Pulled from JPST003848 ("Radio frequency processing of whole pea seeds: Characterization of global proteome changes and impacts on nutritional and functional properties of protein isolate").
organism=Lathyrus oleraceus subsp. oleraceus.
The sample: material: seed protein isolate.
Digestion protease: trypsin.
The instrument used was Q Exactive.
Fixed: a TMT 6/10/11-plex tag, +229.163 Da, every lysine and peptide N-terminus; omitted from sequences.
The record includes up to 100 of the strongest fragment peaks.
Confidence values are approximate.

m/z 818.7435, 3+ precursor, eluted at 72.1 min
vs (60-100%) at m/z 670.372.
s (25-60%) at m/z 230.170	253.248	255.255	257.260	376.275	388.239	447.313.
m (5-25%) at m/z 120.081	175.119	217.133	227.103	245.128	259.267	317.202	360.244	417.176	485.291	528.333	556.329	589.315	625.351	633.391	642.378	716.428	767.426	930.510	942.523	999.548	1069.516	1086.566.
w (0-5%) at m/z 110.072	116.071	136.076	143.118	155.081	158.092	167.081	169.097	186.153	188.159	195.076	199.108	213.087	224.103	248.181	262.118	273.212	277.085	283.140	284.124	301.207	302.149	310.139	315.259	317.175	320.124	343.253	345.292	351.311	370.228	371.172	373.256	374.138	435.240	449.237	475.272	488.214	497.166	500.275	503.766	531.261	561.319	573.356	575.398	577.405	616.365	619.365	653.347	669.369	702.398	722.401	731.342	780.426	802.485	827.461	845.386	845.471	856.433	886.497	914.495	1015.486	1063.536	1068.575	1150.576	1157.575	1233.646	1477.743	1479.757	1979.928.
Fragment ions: 376.275 = y1, 447.313 = y2, 633.391 = y3, 780.426 = y4, 503.766 = y6++, 1063.536 = y7, 1150.576 = y8, 1069.516 = y18++, 317.202 = b1, 388.239 = b2, 485.291 = b3, 556.329 = b4, 670.372 = b5, 767.426 = b6, 914.495 = b7, 1157.575 = b10, 616.365 = y3-NH3, 716.428 = y4-CH4SO, 845.471 = y5-CH4SO, 942.523 = y6-CH4SO, 999.548 = y7-CH4SO, 1233.646 = y9-CH4SO, 370.228 = b2-H2O, 653.347 = b5-NH3, 360.244 = a2, 528.333 = a4, 642.378 = a5, 886.497 = a7, 155.081 = GP internal, 169.097 = AP internal, 199.108 = PE-CO internal, 217.133 = PF-CO internal, 227.103 = PE internal, 245.128 = PF internal, 277.085 = EM[+15.9949] internal, 283.140 = PAN internal, 284.124 = GPE internal, 302.149 = PFG internal, 320.124 = FGD internal, 374.138 = PEM[+15.9949] internal, 417.176 = PFGD internal, 488.214 = PFGDA internal, 120.081 = Imm-F, 230.170 = intact tag
Likeliest peptide: SAPANPFGDAFSGPEM[+15.9949]WAK
Match confidence: 99%
Could also be: -
Formula: C106[13C]8H166N24[15N]2O32S; Error: -0.2 ppm; Backbone bonds with an ion: 15 of 18; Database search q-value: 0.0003; From protein: Hsp70-Hsp90 organizing protein 2 (KIW84_025240, A0A9D4YIN8); Position in protein: 126-144; Observed mass: 2453.209 Da; Residues the ladder does not order: G8-A10, P14-E15